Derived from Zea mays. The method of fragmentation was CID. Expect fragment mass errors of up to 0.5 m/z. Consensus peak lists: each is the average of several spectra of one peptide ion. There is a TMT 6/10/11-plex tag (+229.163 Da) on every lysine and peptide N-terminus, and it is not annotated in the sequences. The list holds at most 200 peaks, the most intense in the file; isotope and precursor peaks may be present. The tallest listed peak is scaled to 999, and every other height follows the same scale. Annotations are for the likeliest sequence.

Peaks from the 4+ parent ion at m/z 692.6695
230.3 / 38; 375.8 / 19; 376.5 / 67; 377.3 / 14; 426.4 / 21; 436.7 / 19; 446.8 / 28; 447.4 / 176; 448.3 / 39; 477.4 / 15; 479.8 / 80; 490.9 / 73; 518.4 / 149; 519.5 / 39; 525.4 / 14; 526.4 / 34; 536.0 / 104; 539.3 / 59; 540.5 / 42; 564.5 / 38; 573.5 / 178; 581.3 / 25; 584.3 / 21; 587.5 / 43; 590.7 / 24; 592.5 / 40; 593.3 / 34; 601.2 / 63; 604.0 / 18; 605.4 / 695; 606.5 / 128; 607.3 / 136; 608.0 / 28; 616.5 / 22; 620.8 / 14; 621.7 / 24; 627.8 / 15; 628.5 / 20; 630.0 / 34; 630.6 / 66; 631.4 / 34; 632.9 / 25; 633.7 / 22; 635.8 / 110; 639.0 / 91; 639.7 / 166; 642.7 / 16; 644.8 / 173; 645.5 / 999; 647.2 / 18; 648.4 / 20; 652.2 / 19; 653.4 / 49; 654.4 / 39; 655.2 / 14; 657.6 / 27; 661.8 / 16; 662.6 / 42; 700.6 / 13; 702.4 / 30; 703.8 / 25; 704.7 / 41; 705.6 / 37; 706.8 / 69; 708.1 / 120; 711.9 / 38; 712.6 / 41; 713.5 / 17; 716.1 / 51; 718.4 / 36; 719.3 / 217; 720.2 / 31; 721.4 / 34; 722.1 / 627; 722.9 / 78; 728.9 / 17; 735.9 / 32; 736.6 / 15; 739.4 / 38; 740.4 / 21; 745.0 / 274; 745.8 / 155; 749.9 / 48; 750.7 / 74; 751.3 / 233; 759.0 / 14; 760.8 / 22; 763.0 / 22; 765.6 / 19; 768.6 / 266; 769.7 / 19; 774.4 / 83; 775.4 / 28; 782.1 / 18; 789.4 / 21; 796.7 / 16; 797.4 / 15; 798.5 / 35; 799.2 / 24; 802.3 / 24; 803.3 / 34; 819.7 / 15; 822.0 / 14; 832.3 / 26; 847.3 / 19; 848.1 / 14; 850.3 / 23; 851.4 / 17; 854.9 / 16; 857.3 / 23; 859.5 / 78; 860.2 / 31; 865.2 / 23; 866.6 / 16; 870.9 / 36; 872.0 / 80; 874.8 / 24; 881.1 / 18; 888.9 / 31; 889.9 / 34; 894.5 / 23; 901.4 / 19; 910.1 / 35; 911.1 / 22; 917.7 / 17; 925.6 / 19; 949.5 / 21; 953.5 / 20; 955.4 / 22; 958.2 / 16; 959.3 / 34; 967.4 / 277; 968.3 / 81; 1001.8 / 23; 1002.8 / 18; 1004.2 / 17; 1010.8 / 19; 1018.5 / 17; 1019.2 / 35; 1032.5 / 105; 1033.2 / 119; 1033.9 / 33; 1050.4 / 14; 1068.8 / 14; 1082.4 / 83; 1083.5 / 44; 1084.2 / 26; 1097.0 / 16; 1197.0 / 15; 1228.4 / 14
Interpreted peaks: y2 447.4, y3 518.4, y4 605.4, y5 704.7, y7 949.5, b6²⁺ 719.3, b8³⁺ 536.0, b10³⁺ 607.3, b11²⁺ 967.4, b11³⁺ 645.5, b13³⁺ 722.1, y9-H2O²⁺ or b9³⁺ 573.5, b12²⁺ or y8-H2O 1032.5, b13²⁺ or y16-H2O²⁺ 1082.4, y2+i 448.3, y3+i 519.5, y4+i 606.5
Peptide call: KYTEVKPALTNMVSAAK (very high)
PTMs: only the fixed ones
Chemical formula: C114[13C]16H219N25[15N]4O33S